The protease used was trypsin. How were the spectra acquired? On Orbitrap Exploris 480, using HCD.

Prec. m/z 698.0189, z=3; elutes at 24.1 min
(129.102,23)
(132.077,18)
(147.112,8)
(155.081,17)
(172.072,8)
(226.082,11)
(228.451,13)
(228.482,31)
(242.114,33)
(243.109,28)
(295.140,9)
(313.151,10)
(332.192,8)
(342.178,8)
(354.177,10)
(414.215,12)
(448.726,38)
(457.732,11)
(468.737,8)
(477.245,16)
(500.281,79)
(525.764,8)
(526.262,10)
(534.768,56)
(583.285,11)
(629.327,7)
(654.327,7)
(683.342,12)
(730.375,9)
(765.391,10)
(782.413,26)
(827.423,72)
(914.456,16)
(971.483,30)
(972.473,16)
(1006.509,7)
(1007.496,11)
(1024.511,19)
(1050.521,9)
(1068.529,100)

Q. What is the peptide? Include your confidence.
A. NQKPSQVNGAPGSPTEPAGQK (high, 99%)

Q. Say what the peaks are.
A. 129.102 (y1-H2O+); 147.112 (y1+); 155.081 (internal-PG); 172.072 (internal-NG); 226.082 (b2-NH3+); 242.114 (internal-PGS); 243.109 (b2+); 295.140 (internal-PSQ-H2O); 313.151 (internal-PSQ); 332.192 (y3+); 342.178 (b6++); 354.177 (b3-NH3+); 414.215 (y8++); 448.726 (b8++); 457.732 (y9++); 477.245 (b9++); 500.281 (y5+); 525.764 (y11-H2O++); 526.262 (y11-NH3++); 534.768 (y11++); 583.285 (internal-PSQVNG); 629.327 (y6+); 683.342 (b6+); 730.375 (y7+); 765.391 (b7-NH3+); 782.413 (b7+); 827.423 (y8+); 914.456 (y9+); 971.483 (y10+); 1006.509 (b10-H2O+); 1007.496 (b10-NH3+); 1024.511 (b10+); 1050.521 (y11-H2O+); 1068.529 (y11+)